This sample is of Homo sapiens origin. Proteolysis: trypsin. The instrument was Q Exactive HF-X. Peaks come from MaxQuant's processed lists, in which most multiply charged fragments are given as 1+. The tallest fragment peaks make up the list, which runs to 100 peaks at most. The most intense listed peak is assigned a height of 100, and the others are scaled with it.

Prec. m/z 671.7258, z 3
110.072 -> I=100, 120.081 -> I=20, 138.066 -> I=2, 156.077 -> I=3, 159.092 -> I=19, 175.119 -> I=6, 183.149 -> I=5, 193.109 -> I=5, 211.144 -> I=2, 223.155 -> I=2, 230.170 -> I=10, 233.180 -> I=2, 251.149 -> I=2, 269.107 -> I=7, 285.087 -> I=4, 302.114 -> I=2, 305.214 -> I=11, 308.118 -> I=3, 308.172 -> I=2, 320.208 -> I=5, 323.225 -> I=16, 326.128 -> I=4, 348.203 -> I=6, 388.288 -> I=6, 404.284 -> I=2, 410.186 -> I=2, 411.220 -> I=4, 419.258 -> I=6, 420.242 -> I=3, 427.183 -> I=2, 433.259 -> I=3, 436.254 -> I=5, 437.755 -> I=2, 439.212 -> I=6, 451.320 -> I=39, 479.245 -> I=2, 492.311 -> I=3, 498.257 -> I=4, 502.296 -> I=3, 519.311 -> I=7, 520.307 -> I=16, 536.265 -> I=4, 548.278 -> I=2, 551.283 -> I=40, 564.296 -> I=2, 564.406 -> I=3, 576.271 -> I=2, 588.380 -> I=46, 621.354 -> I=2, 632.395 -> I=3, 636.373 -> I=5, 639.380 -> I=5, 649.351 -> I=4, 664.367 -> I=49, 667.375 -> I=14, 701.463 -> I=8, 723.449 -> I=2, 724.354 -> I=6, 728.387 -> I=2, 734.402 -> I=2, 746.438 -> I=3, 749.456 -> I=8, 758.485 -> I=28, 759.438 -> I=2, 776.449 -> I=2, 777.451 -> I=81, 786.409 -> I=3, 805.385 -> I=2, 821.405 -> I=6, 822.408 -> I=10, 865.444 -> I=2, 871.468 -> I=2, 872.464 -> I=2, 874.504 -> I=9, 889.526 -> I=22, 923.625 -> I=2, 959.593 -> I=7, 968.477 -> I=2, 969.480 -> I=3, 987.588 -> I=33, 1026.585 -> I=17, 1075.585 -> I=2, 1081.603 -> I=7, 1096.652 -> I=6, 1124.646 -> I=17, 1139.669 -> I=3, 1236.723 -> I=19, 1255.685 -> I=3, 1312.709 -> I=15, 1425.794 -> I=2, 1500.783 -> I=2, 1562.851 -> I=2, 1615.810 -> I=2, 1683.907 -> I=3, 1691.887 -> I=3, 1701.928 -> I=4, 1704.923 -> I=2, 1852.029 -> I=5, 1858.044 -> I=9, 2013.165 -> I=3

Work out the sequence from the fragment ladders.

Converting the precursor at m/z 671.7258 (3+) to neutral mass gives 2012.156 Da.

y ladder from the C-terminus, baseline water + proton = 19.018:
y1 451.320: +432.302 = K(+304.21)
y2 588.380: +137.060 = H
y3 701.463: +113.083 = L/I
y4 758.485: +57.022 = G
y5 889.526: +131.041 = M
y6 1026.585: +137.059 = H
y7 1139.669: +113.084 = L/I
y8 1236.723: +97.054 = P
From the final y ion to the full peptide (MH+): 776.44 = residues left unassigned

b series, read from the N-terminus, starting from a proton (1.007):
b1 436.254: +435.247 = M with the terminal +304.21
b2 551.283: +115.029 = D
b3 664.367: +113.084 = L/I
b4 777.451: +113.084 = L/I
b5 874.504: +97.053 = P
b6 987.588: +113.084 = L/I
b7 1124.646: +137.058 = H
b8 1255.685: +131.039 = M
b9 1312.709: +57.024 = G
b10 1425.794: +113.085 = L/I
b11 1562.851: +137.057 = H
Mass difference, last b ion to MH+ minus H2O: 432.30 = K(+304.21)

Peptide matched to the spectrum: [TMTpro]-MDLLPLHMGLHK[TMTpro], computed mass 2012.156 Da. Caveat: nothing in these steps tells L from I.

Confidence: near certain, 99%
Interpreted peaks: 110.072 is imm. H | 777.451 is b4 | 664.367 is b3 | 588.380 is y2 | 551.283 is b2 | 451.320 is y1 | 987.588 is b6 | 758.485 is y4 | 889.526 is y5 | 1236.723 is y8 | 1026.585 is y6 | 1124.646 is b7 | 1312.709 is b9 | 305.214 is intact tag | 874.504 is b5 | 701.463 is y3 | 749.456 is a4 | 959.593 is a6 | 269.107 is int. HM | 439.212 is int. LHMG | 1096.652 is a7 | 348.203 is int. PLH | 436.254 is b1 | 636.373 is a3 | 183.149 is int. LP-CO | 649.351 is int. PLHMGL | 536.265 is int. PLHMG | 326.128 is int. HMG | 2013.165 is parent | 1255.685 is b8 | 1139.669 is y7 | 251.149 is int. LH | 308.172 is int. GLH | 759.438 is b4-H2O | 479.245 is int. PLHM | 1425.794 is b10 | 223.155 is int. LH-CO | 211.144 is int. LP | 1562.851 is b11